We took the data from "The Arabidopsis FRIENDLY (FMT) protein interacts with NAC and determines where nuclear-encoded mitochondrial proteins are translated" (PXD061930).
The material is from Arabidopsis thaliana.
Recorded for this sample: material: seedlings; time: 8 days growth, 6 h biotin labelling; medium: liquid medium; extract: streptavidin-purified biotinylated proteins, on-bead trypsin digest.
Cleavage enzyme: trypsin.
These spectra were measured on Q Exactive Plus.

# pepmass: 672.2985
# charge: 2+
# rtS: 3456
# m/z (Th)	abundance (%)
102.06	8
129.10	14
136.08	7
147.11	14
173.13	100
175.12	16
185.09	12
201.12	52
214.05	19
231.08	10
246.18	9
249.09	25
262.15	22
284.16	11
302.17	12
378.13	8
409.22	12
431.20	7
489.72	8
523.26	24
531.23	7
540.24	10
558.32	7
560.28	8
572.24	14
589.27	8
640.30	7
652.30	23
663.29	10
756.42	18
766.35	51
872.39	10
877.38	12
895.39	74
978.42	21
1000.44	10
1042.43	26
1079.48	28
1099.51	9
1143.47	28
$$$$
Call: SLTM[Oxidation]ENENFSR
Assignment confidence: secure, 99%
Runners-up: none
Elemental formula: C54H86N16O22S | Calculated monoisotopic mass: 1342.5823 Da | Matched intensity: 79% | Bonds covered: 9 of 10 | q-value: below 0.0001
Annotation: 173.13 is a2, 895.39 is y7, 201.12 is b2, 766.35 is y6, 1143.47 is y9, 1079.48 is y9-CH4SO, 1042.43 is y8, 249.09 is TM[Oxidation] internal, 523.26 is y4, 652.30 is y5, 262.15 is y2, 978.42 is y8-CH4SO, 175.12 is y1, 572.24 is y9 2+, 302.17 is b3, 409.22 is y3, 877.38 is y7-H2O, 284.16 is b3-H2O, 540.24 is y9-CH4SO 2+, 231.08 is TM[Oxidation]-H2O internal, 663.29 is p-H2O 2+, 378.13 is TM[Oxidation]E internal, 102.06 is immonium E, 431.20 is b4-H2O, 640.30 is p-CH4SO 2+
Probable co-eluting peptide: DRGPYPADQVVK (2+), giving 147.11 is y1, 246.18 is y2, 589.27 is b5, 756.42 is y7, 872.39 is b8, 1000.44 is b9, 1099.51 is b10